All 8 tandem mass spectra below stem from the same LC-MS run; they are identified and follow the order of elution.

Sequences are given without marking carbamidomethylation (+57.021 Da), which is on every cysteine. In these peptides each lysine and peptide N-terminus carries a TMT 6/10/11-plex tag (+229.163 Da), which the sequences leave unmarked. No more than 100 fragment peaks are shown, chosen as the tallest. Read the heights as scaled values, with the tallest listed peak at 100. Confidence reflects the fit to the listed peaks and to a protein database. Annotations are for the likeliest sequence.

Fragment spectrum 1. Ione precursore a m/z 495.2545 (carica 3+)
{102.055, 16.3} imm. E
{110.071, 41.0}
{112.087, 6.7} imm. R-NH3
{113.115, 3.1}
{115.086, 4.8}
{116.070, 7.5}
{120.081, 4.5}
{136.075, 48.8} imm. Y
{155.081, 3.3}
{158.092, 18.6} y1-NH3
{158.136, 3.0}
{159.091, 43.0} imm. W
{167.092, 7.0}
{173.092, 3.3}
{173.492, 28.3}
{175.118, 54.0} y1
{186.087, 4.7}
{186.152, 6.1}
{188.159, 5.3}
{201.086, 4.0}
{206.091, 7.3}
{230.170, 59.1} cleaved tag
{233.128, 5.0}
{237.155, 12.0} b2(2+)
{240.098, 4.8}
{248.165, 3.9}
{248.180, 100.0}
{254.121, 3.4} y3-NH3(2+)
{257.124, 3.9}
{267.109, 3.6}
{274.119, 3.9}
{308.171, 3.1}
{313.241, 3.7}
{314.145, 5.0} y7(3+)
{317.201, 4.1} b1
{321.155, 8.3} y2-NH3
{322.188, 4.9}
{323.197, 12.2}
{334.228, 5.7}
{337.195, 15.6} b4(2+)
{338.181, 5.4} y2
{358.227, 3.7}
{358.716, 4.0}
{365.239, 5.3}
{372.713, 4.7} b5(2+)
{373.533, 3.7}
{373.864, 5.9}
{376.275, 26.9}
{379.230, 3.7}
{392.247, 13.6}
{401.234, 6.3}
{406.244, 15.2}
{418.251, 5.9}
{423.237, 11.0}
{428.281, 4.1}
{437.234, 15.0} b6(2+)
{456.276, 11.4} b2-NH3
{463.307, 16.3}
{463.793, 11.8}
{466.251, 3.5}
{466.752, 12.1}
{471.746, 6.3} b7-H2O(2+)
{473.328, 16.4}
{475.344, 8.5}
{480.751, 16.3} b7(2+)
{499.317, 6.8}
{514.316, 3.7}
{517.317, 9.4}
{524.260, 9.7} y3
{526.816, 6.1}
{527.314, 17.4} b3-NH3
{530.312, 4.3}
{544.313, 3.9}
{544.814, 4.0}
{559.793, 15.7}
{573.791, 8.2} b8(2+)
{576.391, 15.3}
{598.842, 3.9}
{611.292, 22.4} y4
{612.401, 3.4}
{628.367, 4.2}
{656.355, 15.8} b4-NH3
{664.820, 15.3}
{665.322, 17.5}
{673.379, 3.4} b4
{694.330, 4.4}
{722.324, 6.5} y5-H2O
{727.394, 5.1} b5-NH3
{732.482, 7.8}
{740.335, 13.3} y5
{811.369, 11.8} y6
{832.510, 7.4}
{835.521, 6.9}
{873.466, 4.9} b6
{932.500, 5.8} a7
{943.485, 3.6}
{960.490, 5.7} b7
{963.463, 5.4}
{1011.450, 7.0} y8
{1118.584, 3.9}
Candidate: SRAEAESWYR - 0.99

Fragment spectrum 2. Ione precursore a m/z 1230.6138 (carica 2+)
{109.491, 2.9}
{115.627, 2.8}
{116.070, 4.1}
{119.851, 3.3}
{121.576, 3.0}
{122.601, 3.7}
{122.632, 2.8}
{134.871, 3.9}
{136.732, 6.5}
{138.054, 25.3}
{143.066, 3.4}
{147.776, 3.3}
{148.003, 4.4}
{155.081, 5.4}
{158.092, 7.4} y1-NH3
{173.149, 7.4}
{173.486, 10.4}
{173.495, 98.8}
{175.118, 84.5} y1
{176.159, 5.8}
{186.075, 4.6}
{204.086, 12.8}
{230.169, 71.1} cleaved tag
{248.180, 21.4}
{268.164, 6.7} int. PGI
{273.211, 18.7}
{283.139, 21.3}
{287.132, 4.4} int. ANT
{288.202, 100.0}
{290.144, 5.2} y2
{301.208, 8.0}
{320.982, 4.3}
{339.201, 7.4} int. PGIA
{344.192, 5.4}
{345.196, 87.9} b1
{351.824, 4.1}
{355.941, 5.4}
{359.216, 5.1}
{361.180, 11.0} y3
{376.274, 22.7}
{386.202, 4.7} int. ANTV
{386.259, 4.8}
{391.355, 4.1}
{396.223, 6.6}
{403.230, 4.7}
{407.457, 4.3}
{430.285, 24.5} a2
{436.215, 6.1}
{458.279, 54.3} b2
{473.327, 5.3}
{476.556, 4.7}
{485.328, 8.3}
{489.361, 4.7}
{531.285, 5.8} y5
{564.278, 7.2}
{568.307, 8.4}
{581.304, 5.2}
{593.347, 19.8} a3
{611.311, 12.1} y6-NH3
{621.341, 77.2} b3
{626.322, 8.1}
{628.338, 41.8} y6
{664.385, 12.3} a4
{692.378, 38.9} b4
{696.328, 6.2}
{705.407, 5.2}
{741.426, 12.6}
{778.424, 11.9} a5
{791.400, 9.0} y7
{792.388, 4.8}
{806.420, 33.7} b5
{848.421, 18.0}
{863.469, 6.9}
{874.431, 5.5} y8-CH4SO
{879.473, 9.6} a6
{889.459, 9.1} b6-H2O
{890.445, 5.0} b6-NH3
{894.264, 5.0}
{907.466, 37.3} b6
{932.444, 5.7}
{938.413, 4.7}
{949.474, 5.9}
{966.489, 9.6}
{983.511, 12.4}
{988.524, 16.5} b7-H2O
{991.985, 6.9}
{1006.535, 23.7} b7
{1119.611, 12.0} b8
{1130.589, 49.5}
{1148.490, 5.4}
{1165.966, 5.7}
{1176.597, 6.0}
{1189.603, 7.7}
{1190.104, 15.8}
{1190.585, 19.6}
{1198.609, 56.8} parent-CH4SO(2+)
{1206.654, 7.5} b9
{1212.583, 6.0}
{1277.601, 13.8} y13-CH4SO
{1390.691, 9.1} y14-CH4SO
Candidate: DLYANTVLSGGTTM(ox)YPGIADR - 0.99

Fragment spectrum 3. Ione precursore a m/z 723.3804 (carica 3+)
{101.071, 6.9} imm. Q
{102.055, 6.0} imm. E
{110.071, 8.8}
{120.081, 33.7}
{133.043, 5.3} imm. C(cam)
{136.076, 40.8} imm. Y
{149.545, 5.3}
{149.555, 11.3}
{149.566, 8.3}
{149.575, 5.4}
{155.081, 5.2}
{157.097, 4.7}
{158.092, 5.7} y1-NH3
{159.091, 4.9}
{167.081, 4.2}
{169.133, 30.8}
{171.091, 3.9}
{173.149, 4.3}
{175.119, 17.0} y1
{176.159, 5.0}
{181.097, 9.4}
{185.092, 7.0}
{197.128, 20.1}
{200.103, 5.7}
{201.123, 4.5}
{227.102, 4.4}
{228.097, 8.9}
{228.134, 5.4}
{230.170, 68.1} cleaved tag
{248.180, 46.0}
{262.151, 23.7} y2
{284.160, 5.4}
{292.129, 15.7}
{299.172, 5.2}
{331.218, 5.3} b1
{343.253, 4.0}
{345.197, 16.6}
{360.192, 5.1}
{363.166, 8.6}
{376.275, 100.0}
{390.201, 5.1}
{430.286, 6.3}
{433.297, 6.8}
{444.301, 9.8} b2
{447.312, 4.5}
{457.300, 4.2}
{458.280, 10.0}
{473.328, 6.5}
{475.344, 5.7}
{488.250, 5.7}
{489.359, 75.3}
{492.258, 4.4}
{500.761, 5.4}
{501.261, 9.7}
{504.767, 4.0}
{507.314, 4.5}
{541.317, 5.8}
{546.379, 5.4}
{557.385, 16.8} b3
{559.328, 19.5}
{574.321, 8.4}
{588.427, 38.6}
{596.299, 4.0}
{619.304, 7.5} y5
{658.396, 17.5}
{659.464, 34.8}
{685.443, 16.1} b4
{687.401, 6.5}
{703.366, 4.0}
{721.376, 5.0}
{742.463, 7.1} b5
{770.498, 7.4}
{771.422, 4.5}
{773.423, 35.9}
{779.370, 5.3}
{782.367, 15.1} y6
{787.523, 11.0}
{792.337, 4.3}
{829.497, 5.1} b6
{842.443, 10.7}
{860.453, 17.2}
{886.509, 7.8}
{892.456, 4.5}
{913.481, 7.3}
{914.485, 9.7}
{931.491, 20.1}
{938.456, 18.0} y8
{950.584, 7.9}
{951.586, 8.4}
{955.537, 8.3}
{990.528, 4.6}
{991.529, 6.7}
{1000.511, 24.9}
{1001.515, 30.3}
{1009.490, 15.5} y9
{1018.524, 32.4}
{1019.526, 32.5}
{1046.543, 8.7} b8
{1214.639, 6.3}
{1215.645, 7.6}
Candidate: TLLQGSGCLAGVYLEDSR - 0.99
Probably co-isolated: DLTVDSASPVYQAVIK [z=3] - y1 = 376.275; b2 = 458.280; y2 = 489.359; b3 = 559.328; y3 = 588.427; b4 = 658.396; y4 = 659.464; b5 = 773.423; y5 = 787.523; b6 = 860.453; b7 = 931.491; y6 = 950.584; b8 = 1018.524; b10 = 1214.639

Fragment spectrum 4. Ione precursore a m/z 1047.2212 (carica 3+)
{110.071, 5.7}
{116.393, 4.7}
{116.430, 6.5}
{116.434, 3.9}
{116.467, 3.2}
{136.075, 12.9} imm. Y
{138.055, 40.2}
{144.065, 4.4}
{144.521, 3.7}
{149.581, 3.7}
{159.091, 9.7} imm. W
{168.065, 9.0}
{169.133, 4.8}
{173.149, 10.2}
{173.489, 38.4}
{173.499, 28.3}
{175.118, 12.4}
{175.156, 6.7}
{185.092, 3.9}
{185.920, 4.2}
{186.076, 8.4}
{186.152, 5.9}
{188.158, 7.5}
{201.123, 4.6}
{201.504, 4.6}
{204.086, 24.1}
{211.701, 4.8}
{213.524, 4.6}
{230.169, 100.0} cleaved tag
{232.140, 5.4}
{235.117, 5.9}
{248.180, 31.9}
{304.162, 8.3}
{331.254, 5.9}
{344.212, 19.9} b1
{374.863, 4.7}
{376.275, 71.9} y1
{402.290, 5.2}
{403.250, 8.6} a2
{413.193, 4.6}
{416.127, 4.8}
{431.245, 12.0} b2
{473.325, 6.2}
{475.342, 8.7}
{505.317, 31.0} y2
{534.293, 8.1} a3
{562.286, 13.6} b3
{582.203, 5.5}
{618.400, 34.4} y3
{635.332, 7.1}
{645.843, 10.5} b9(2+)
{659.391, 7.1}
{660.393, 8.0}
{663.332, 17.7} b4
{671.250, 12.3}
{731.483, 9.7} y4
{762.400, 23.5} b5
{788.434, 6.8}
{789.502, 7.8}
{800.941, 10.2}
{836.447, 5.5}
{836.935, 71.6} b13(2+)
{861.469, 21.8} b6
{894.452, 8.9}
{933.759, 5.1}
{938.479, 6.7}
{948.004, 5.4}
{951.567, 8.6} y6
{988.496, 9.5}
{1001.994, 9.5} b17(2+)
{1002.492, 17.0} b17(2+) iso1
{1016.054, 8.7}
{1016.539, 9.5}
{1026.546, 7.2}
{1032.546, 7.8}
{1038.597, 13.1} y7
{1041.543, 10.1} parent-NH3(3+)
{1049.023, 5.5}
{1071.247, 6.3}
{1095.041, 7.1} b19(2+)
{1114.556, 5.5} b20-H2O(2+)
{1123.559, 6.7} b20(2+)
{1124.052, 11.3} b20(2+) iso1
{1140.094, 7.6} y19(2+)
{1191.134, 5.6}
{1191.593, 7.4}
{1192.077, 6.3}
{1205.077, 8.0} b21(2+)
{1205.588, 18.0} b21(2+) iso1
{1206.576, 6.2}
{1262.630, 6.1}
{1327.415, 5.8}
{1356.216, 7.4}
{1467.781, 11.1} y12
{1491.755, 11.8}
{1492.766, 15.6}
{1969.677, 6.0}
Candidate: NSMTVVWSRPVADGGSEVSGYILEK - 0.99

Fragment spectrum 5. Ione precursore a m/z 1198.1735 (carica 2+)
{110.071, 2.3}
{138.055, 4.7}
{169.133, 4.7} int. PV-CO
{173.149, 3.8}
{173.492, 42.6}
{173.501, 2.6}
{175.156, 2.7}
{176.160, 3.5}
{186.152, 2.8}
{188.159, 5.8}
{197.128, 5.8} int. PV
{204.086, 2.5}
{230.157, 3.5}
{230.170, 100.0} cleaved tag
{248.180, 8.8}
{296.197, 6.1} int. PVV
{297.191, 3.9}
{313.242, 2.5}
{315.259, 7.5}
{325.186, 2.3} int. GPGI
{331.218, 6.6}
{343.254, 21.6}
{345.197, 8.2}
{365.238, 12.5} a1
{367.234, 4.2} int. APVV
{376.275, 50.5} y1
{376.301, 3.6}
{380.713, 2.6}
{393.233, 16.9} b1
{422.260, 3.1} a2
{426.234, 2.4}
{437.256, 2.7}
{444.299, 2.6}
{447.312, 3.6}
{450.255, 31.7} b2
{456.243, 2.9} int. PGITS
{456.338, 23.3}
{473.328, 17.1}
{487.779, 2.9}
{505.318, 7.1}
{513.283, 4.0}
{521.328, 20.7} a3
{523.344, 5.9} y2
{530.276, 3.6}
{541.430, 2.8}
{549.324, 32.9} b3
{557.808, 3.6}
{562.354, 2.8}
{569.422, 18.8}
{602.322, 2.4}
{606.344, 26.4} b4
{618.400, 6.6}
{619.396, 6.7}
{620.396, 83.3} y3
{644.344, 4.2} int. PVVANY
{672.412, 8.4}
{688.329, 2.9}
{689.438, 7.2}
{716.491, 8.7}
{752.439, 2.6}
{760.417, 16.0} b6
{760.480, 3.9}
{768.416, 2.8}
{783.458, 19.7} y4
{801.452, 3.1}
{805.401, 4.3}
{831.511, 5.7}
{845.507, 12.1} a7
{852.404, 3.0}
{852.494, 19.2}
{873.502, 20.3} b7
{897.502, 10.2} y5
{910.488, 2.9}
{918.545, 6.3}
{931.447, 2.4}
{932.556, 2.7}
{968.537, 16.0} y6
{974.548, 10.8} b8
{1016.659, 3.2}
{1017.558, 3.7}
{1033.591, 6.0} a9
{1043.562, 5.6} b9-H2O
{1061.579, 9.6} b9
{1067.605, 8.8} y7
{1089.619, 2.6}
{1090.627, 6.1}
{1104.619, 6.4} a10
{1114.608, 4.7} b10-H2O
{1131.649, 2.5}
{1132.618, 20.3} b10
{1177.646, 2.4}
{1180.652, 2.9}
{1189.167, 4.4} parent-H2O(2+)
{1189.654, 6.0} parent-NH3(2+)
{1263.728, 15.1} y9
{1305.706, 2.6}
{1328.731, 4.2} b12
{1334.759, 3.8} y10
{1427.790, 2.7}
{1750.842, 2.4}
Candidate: YGVGPGITSAPVVANYPFK - 0.99
Probably co-isolated: LLLFSDGNSQGTTAAAIEK [z=2] - b2 = 456.338; y2 = 505.318; b3 = 569.422; y3 = 618.400; y4 = 689.438; b4 = 716.491; y5 = 760.480; y6 = 831.511; b6 = 918.545; y7 = 932.556; b8 = 1089.619; y9 = 1090.627

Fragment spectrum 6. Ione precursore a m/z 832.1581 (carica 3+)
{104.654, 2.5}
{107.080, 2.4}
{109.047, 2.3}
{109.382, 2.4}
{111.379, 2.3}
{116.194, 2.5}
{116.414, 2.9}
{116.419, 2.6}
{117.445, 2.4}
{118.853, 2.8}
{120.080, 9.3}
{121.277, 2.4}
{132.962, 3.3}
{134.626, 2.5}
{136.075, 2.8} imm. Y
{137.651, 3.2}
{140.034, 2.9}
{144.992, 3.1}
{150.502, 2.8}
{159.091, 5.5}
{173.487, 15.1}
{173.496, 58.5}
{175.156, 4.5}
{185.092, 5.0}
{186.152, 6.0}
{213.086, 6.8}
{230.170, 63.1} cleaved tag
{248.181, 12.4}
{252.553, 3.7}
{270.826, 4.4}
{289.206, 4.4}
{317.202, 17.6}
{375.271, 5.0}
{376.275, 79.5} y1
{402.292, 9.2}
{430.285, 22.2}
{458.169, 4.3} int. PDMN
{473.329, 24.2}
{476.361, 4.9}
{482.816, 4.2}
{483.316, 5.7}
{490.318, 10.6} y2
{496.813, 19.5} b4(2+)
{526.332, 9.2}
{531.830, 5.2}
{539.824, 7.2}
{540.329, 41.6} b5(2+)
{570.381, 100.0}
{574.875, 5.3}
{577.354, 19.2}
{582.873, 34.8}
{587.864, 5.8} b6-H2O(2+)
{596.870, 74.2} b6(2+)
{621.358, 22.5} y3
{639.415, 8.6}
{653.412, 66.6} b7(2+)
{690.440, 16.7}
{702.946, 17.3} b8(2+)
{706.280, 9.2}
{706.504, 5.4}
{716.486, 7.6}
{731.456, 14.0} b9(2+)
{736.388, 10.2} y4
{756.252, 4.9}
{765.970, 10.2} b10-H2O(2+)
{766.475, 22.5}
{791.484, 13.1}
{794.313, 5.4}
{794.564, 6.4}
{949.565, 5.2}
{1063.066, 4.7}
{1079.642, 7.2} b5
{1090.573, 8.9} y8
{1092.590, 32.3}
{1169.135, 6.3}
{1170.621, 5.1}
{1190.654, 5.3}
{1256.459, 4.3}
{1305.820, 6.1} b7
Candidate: KLYESLLVGSLPDMNK - 0.99

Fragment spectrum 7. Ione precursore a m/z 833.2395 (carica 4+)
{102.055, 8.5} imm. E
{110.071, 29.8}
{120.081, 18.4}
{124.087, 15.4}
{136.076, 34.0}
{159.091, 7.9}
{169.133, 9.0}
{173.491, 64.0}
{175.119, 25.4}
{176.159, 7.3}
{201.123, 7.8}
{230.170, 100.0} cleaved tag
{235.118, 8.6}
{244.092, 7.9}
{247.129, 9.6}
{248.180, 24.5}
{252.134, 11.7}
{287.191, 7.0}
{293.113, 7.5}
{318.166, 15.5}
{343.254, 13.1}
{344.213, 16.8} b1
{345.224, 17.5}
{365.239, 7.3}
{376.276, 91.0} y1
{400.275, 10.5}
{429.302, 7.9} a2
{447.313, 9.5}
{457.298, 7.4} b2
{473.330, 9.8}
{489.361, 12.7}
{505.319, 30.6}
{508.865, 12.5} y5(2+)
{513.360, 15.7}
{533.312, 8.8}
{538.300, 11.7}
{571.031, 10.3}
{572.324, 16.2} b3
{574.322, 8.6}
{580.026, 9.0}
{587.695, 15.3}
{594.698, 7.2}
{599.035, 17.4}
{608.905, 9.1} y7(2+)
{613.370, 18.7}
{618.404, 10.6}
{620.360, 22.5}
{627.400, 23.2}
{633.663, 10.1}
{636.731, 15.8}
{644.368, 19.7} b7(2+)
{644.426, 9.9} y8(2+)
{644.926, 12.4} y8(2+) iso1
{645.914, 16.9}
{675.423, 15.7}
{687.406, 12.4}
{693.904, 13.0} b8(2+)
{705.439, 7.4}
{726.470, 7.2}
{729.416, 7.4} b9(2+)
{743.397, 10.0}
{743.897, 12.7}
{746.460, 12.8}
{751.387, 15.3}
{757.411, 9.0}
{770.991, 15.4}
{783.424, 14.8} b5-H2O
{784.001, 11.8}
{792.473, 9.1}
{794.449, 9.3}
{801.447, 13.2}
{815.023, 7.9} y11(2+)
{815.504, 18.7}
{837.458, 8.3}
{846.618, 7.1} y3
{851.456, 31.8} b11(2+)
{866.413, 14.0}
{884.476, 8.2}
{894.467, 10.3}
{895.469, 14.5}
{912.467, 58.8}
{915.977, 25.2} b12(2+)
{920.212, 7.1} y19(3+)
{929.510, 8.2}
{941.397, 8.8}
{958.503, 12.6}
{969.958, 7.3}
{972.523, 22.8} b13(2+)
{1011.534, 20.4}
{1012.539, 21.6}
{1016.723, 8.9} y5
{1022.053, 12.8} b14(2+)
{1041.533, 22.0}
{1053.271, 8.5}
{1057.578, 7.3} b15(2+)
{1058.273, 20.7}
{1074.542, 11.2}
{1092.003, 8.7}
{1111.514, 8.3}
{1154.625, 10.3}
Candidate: NLDTQKEVAEDELVAAEGLLKK - 0.99
Probably co-isolated: GVSFYEVPPHLFAVADTVYR [z=3] - y1 = 175.119; y4 = 538.300; b4 = 620.360; y8 = 894.467; b6 = 912.467; b7 = 1011.534; y9 = 1041.533; y10 = 1154.625

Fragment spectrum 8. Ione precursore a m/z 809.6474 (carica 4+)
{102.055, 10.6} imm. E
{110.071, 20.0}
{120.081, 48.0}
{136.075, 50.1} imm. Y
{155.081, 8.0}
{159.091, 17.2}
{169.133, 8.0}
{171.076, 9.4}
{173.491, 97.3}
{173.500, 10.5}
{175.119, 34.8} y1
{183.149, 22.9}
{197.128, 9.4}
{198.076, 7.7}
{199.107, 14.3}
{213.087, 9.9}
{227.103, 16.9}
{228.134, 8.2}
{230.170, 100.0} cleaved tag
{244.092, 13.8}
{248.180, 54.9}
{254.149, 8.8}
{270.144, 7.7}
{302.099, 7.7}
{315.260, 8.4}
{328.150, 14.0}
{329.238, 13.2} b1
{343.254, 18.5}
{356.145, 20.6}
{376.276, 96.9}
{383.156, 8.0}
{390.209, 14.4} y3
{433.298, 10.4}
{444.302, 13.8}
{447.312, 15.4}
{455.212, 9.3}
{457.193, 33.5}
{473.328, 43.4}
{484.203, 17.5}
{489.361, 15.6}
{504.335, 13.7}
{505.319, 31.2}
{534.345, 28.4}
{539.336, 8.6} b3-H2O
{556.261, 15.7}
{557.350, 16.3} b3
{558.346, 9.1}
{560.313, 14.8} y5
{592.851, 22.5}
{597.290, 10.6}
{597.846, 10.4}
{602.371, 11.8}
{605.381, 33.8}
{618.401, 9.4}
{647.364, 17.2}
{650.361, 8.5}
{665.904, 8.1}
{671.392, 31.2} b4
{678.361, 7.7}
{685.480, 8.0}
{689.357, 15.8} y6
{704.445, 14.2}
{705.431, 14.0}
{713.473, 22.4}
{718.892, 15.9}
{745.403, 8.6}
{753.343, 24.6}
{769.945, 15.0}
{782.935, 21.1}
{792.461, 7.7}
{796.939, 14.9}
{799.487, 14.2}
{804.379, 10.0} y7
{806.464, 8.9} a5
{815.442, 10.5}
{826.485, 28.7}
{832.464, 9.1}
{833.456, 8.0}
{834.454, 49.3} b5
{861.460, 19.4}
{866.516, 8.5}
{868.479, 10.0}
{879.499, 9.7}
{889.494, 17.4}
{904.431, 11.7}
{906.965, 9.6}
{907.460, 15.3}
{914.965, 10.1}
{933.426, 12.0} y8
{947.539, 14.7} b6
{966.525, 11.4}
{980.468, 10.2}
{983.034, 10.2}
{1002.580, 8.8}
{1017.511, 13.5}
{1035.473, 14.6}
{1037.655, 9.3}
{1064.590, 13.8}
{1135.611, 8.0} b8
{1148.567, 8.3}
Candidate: VLDNYLTSPLPEEVDETSAEDEGISQR - 0.90
Probably co-isolated: ISLGLPVGAVINCADNTGAK [z=3] - y1 = 376.276; y2 = 447.312; y3 = 504.335; y4 = 605.381; b5 = 713.473; b9 = 1037.655

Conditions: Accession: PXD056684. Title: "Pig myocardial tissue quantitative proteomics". Sample origin: Sus scrofa domesticus. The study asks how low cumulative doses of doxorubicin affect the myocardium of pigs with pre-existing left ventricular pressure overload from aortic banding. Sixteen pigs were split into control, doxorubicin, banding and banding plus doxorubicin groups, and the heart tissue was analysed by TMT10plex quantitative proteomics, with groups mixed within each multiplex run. Sample details: strain: Large White; material: myocardial tissue. Cleaved with trypsin. Instrument: Orbitrap Fusion; fragmentation: HCD.